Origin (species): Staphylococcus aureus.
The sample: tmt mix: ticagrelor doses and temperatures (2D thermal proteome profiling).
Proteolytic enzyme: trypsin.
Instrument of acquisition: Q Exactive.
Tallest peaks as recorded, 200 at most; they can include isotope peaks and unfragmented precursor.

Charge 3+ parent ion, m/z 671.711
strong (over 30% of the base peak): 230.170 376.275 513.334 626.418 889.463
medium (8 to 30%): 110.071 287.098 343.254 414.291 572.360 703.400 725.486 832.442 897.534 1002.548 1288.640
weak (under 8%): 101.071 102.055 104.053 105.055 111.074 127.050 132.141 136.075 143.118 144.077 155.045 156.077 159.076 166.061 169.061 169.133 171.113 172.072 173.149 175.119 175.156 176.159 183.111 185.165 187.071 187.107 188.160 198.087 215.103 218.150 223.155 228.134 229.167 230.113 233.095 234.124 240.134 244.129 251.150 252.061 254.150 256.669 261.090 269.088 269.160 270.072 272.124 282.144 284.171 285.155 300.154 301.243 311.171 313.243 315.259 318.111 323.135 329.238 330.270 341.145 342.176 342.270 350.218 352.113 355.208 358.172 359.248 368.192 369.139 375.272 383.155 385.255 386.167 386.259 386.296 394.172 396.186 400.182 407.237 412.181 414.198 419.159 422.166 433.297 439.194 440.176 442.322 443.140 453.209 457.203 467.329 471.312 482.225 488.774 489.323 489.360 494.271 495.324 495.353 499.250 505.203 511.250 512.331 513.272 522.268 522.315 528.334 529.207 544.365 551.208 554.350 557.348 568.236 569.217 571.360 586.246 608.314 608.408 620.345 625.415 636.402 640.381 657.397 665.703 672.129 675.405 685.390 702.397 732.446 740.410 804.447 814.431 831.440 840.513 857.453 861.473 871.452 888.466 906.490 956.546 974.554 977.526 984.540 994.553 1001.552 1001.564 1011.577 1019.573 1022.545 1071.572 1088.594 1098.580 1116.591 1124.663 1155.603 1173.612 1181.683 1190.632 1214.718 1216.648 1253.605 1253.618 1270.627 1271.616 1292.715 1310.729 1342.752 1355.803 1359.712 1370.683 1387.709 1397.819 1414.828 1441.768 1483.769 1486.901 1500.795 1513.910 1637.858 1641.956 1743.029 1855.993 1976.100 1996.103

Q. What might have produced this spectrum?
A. (+229.16)-LAGTMEGLNGDVIHK(+229.16) (high, 99%)

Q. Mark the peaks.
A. y2 at 513.334, y1 at 376.275, b7 at 889.463, y3 at 626.418, cleaved tag at 230.170, b4 at 572.360, b6 at 832.442, H immonium at 110.071, b5 at 703.400, b11 at 1288.640, b1 at 343.254, b8 at 1002.548, y4 at 725.486, y6 at 897.534, internal NGD at 287.098, b2 at 414.291, M immonium at 104.053, y7 at 1011.577, E immonium at 102.055, internal NG at 172.072, b3 at 471.312, b4-H2O at 554.350, a1 at 315.259, a8 at 974.554, a5 at 675.405, b10 at 1173.612, y2-H2O at 495.324, b11-NH3 at 1271.616, b5-H2O at 685.390, a6 at 804.447, a4 at 544.365, y5 at 840.513, internal GL-CO at 143.118, b7-H2O at 871.452, b12 at 1387.709, b9 at 1116.591, internal IH at 251.150, internal ME at 261.090, b11-H2O at 1270.627, internal GL at 171.113, y9 at 1181.683, internal NGDV at 386.167, internal GLN at 285.155, internal LN at 228.134, y7-NH3 at 994.553, internal GDV at 272.124, internal EG at 187.071, H immonium 13C at 111.074, internal MEG at 318.111, b6-H2O at 814.431, b12-NH3 at 1370.683, y8 at 1124.663, internal LNGD at 400.182, b13 at 1500.795, a7 at 861.473, y3-H2O at 608.408, y1-NH3 at 359.248, internal DV-CO at 187.107, a2 at 386.296, y10 at 1310.729, internal IH-CO at 223.155, internal EG-H2O at 169.061, b8-H2O at 984.540, internal GLNG at 342.176, parent-H2O(3+) at 665.703, internal TM at 233.095, a12 at 1359.712, internal VIH at 350.218, internal EGL-H2O at 282.144, a9 at 1088.594, b10-H2O at 1155.603, internal DV at 215.103, internal AGT at 230.113, internal NG-CO at 144.077, b13-NH3 at 1483.769, b14 at 1637.858, y10-H2O at 1292.715, internal EGL at 300.154, y11 at 1441.768, internal GT at 159.076, b9-H2O at 1098.580, internal EGLN at 414.198, M immonium 13C at 105.055, internal GTME at 419.159

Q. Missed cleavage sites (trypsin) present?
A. None present.